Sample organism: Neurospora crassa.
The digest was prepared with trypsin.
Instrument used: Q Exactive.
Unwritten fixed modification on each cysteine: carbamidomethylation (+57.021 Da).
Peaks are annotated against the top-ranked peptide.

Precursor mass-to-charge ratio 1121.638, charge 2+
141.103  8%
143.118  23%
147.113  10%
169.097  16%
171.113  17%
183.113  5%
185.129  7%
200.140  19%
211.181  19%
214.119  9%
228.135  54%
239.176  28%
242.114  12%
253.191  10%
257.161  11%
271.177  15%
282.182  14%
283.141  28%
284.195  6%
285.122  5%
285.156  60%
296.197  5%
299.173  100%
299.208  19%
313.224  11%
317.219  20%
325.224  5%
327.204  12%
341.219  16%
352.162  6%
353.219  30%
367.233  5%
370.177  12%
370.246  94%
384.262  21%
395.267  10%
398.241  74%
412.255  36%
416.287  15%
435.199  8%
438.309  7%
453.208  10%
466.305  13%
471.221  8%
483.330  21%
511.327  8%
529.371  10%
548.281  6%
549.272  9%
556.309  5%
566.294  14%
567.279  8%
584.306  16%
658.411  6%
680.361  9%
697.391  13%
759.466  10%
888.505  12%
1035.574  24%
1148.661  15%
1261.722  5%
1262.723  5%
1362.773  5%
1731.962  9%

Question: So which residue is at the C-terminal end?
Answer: That is lysine (K).

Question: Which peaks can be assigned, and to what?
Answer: 147.113 [y1], 317.219 [y3], 416.287 [y4], 529.371 [y5], 658.411 [y6], 759.466 [y7], 888.505 [y8], 1035.574 [y9], 1148.661 [y10], 1731.962 [y16], 171.113 [b2], 228.135 [b3], 285.156 [b4], 398.241 [b5], 511.327 [b6], 299.208 [y3-H2O], 143.118 [a2], 200.140 [a3], 257.161 [a4], 370.246 [a5], 483.330 [a6], 214.119 [internal-VGG], 282.182 [internal-IPA], 283.141 [internal-PAN], 284.195 [internal-GII], 327.204 [internal-VGGI], 341.219 [internal-GGII], 395.267 [internal-IIPA], 471.221 [internal-PANST], 584.306 [internal-PANSTL]

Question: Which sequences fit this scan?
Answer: AVGGIIPANSTLIFETELVGIK (confidence 99%)

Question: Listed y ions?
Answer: y1, y3, y4, y5, y6, y7, y8, y9, y10 and y16.